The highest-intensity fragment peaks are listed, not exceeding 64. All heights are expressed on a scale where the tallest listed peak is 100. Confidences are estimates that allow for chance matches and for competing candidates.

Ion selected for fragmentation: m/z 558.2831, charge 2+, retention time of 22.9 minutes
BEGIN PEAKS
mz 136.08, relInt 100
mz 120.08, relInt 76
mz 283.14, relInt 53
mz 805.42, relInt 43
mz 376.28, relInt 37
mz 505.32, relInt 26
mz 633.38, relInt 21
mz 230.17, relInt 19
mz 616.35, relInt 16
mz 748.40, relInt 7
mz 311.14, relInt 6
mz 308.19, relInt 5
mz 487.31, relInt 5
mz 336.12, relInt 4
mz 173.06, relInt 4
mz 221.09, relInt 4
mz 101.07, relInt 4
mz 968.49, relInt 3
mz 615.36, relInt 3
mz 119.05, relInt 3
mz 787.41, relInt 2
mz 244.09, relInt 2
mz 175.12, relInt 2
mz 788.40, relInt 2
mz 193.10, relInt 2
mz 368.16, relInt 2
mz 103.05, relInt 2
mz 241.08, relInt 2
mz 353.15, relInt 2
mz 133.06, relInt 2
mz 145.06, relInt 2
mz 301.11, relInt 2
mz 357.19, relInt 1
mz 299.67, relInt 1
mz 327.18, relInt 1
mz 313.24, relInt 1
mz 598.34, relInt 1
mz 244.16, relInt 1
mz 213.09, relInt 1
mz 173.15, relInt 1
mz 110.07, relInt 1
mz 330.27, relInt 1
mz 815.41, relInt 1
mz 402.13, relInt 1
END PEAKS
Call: FYGDQEK[TMT6plex] (99%)
Modified residues: a TMT 6/10/11-plex tag on K7 | Monoisotopic mass: 1114.5498 Da | Bond coverage: 6 of 6 | Source protein: Calreticulin (Calr, P18418) | Neutral mass: 1114.552 Da | Residues whose order the peaks leave open: none
Peak labels: y1 +K[TMT6plex] at 376.28, y2 +E at 505.32, y3 +Q at 633.38, y4 +D at 748.40, y5 +G at 805.42, y6 +Y at 968.49, b2 +FY at 311.14, b3 +G at 368.16, y2-H2O at 487.31, y3-H2O at 615.36, y3-NH3 at 616.35, y5-H2O at 787.41, y5-NH3 at 788.40, a2 at 283.14, internal-GD-CO at 145.06, internal-GD at 173.06, internal-YG-CO at 193.10, internal-YG at 221.09, internal-DQ at 244.09, internal-GDQ at 301.11, internal-YGD at 336.12, imm. Q at 101.07, imm. F at 120.08, imm. Y at 136.08, whole tag at 230.17

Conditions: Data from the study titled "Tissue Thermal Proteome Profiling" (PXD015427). Material from Rattus norvegicus was analysed. The enzyme used for digestion was trypsin. MS instrument: Q Exactive | fragmentation: HCD.